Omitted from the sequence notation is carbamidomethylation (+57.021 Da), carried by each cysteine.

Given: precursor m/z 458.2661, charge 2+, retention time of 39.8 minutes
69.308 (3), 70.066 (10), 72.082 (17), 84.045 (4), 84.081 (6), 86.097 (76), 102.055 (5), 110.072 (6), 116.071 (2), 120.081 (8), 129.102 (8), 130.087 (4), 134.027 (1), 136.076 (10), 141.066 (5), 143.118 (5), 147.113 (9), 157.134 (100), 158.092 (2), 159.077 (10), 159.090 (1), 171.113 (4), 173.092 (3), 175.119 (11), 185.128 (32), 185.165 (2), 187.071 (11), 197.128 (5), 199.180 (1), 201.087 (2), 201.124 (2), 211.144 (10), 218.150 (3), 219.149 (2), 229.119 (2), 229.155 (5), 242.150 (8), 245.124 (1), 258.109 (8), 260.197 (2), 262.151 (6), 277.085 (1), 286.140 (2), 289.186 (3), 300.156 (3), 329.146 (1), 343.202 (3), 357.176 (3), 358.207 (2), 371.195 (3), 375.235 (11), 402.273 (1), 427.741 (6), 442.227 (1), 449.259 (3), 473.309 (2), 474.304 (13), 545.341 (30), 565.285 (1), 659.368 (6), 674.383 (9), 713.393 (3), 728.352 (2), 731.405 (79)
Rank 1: ALGEAVISR, secure, 99%
Mods: none
Elemental formula: C39H70N12O13
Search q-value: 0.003
Measured neutral mass: 914.518 Da
Peptide ends: one end was not made by the enzyme
Stretches of unproven order: A1-L2
Interpreted peaks:
72.08: Imm-V
84.05: Imm-E-H2O
86.10: Imm-L/I
102.06: Imm-E
143.12: internal-LG-CO
157.13: a(2)+
158.09: y(1)-NH3+
159.08: internal-GE-CO
171.11: internal-LG
173.09: internal-EA-CO
175.12: y(1)+
185.13: b(2)+
187.07: internal-GE
201.09: internal-EA
201.12: internal-IS
242.15: b(3)+
245.12: y(2)-NH3+
258.11: internal-GEA
262.15: y(2)+
300.16: internal-LGE
357.18: internal-GEAV
358.21: y(3)-NH3+
371.20: b(4)+
375.24: y(3)+
442.23: b(5)+
449.26: p-H2O++
474.30: y(4)+
545.34: y(5)+
674.38: y(6)+
713.39: y(7)-H2O+
731.41: y(7)+

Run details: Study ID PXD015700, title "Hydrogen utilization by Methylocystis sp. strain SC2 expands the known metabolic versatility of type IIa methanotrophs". The sample derives from Methylocystis hydrogenophila. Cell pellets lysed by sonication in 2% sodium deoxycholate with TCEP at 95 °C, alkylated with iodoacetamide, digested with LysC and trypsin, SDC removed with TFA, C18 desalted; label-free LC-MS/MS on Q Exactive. Sample conditions: strain: SC2; material: cells. The digest was prepared with trypsin. Acquisition instrument: Q Exactive.